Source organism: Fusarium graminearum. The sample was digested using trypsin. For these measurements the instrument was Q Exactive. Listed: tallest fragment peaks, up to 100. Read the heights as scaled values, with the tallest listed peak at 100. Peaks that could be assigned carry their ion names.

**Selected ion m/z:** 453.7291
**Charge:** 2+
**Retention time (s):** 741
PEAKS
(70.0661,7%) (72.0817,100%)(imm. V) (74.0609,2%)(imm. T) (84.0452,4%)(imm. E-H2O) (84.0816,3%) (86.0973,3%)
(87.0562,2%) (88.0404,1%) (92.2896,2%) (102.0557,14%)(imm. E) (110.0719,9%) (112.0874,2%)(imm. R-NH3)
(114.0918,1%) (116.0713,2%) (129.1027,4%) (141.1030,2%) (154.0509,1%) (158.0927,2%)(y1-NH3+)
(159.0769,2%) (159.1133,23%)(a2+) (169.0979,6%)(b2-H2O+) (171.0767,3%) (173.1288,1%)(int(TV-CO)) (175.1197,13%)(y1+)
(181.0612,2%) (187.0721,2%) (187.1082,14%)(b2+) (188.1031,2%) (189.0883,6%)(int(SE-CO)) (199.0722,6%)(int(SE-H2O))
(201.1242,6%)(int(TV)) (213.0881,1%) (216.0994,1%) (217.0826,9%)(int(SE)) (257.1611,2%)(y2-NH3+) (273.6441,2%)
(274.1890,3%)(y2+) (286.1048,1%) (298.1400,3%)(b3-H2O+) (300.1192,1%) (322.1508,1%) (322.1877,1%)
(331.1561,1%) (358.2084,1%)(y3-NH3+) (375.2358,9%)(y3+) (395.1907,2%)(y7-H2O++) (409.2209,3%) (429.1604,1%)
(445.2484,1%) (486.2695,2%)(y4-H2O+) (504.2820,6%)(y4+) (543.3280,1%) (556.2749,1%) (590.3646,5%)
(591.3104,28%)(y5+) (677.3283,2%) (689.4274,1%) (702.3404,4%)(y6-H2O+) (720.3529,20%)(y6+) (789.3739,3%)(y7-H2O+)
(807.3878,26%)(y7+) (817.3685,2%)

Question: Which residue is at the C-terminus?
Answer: Residue: arginine (R).

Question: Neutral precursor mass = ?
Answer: It comes to 905.444 Da, via (m/z − 1.00728) × 2.

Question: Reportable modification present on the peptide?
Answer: Modifications to report: none.

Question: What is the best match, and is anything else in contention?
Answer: VSESETVR (firm)

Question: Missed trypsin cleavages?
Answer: Zero.

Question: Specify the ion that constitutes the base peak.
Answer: The peak at m/z 72.0817 is imm. V: the immonium ion of valine.